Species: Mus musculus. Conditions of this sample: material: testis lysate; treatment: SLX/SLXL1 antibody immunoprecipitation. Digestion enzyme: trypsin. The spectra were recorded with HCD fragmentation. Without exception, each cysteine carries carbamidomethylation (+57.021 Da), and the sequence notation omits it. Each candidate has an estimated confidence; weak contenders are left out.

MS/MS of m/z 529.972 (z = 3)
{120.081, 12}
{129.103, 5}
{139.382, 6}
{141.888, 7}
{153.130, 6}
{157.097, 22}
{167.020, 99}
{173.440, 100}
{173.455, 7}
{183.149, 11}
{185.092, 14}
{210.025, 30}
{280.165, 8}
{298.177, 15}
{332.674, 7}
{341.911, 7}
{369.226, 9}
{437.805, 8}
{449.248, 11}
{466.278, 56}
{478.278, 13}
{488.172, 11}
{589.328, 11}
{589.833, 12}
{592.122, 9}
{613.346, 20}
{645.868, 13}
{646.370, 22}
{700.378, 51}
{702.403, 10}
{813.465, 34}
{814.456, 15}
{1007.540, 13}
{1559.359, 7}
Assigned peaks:
120.081 imm. F
157.097 a2
185.092 b2
280.165 b3-H2O
298.177 b3
369.226 y3
449.248 y4-NH3
466.278 y4
589.328 y11++
589.833 y11++ isotope
613.346 y5
645.868 y12++
700.378 y6
813.465 y7
1007.540 y9
Best candidate: SPLLGLGHLSFPPPR, high, 99%
Mods: none
Molecular formula: C75H118N20O18
Calculated monoisotopic mass: 1586.8933 Da
Neutral mass: 1586.894 Da
Order not fixed by the main ion series: S1-P2, G5-L6, G7-H8, P13-R15